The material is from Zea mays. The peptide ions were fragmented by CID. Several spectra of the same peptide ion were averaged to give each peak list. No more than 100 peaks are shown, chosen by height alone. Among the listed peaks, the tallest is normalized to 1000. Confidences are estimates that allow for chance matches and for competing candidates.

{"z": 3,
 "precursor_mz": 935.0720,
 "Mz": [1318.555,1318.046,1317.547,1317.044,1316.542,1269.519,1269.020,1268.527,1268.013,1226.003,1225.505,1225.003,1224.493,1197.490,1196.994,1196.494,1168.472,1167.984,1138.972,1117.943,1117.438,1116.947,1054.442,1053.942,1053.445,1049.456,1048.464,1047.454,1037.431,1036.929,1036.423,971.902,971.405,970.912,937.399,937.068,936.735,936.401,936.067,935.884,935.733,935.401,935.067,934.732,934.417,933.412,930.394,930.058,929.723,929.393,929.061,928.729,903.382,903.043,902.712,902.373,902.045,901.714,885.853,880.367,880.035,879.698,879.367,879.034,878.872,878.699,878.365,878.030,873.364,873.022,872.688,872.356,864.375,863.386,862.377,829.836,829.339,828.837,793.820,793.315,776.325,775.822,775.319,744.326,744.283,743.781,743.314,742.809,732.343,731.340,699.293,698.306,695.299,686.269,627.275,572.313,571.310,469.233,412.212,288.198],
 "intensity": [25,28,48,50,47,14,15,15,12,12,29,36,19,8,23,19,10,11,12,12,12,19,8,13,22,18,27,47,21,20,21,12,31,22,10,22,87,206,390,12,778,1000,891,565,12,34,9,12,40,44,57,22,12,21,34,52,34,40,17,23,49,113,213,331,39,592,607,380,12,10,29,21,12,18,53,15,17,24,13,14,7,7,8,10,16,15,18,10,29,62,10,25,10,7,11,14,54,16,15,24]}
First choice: VAPSGGGGDC[Carbamidomethyl]RPAAC[Carbamidomethyl]AGDVN[Deamidated]AMC[Carbamidomethyl]PADLR, 0.90
Modifications: carbamidomethylation on C10, carbamidomethylation on C15, deamidation on N20 and carbamidomethylation on C23; Elemental formula: C110H179N37O41S4; Calculated mass: 2802.1942 Da; Share of listed intensity explained: 72%; Cleavages seen: 14 of 27
What each peak is:
* 288.20 = y2+
* 412.21 = b5+
* 469.23 = b6+
* 571.31 = y5+
* 572.31 = y5+ 13C
* 627.28 = b14++
* 698.31 = b9+
* 731.34 = y6+
* 732.34 = y6+ 13C
* 742.81 = b16++
* 828.84 = b18++
* 829.34 = b18++ 13C
* 829.84 = b18++ 13C2
* 862.38 = y7+
* 863.39 = y7+ 13C
* 864.38 = y7+ 13C2
* 878.37 = y26+++
* 878.70 = y26+++ 13C
* 879.03 = y26+++ 13C2
* 879.37 = y26+++ 13C3
* 902.05 = y27+++
* 902.37 = y27+++ 13C
* 902.71 = y27+++ 13C2
* 903.04 = y27+++ 13C3
* 929.06 = parent-H2O+++
* 929.39 = parent-H2O+++ 13C
* 929.72 = parent-H2O+++ 13C2
* 930.06 = parent-H2O+++ 13C3
* 933.41 = y8+
* 934.42 = y8+ 13C
* 935.07 = parent+++
* 935.40 = parent+++ 13C
* 935.73 = parent+++ 13C2
* 936.07 = parent+++ 13C3
* 971.41 = b21++
* 971.90 = b21++ 13C
* 1053.45 = y19++
* 1053.94 = y19++ 13C
* 1054.44 = y19++ 13C2
* 1116.95 = b23++
* 1117.44 = b23++ 13C
* 1117.94 = b23++ 13C2
* 1167.98 = y22++
* 1168.47 = y22++ 13C
* 1196.49 = y23++
* 1196.99 = y23++ 13C
* 1197.49 = y23++ 13C2
* 1225.00 = y24++
* 1225.51 = y24++ 13C
* 1226.00 = y24++ 13C2